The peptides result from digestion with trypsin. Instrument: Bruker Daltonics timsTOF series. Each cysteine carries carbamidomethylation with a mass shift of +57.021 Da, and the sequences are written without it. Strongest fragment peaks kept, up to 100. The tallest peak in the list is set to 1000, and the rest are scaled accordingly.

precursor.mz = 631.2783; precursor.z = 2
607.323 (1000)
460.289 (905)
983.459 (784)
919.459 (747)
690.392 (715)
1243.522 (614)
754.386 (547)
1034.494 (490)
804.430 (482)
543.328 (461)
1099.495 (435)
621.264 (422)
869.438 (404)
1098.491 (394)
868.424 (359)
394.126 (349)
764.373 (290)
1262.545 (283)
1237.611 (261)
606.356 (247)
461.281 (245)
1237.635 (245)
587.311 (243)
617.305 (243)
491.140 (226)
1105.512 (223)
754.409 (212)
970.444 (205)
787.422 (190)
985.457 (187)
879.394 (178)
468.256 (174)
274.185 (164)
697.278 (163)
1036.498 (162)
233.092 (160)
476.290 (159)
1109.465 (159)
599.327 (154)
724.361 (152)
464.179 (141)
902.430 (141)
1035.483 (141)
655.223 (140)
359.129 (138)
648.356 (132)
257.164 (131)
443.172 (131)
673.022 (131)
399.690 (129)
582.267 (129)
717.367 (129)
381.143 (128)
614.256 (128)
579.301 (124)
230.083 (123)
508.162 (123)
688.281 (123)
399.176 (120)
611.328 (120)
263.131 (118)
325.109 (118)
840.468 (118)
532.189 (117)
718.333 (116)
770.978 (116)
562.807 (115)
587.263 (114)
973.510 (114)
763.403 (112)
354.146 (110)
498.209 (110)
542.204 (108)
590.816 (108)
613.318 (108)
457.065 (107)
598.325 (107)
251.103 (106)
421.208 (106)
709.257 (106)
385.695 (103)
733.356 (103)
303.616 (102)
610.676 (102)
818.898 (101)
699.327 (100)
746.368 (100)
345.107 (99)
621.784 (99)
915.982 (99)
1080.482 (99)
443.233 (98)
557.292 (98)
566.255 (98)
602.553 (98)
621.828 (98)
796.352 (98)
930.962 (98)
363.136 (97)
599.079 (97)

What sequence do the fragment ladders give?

Converting the precursor at m/z 631.2783 (2+) to neutral mass gives 1260.542 Da.

Start at 19.018 (water plus a proton) and follow the y series from the C-terminus:
y2 274.185: +255.167 = a gap, perhaps R + V
y4 460.289: +186.104 = a gap, perhaps S + V
y5 607.323: +147.034 = M(+15.99)
y6 754.386: +147.063 = F
y7 868.424: +114.038 = N
y8 983.459: +115.035 = D
y9 1098.491: +115.032 = D
Gap from the last y ion to MH+: 163.06 = Y

Beginning at a proton (1.007), read the b ions from the N-terminus:
b 394.126: +393.119 = a gap, left open
b 508.162: +114.036 = N
b 655.223: +147.061 = F

What the steps support is YDDNFM[Oxidation][gap 186.104][gap 255.167]; they leave the rest open.

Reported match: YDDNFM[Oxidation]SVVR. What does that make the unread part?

Gap 186.104 -> SV (186.100)
Gap 255.167 -> VR (255.170)
The whole peptide comes to 1260.544 Da, against 1260.542 measured.

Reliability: 99%
Matched peaks:
274.185 → y2
460.289 → y4
607.323 → y5
754.386 → y6
868.424 → y7
983.459 → y8
1098.491 → y9
394.126 → b3
508.162 → b4
655.223 → b5
257.164 → y2-NH3
690.392 → y6-CH4SO
804.430 → y7-CH4SO
919.459 → y8-CH4SO
1080.482 → y9-H2O
491.140 → b4-NH3
251.103 → a2
1099.495 → y9 isotope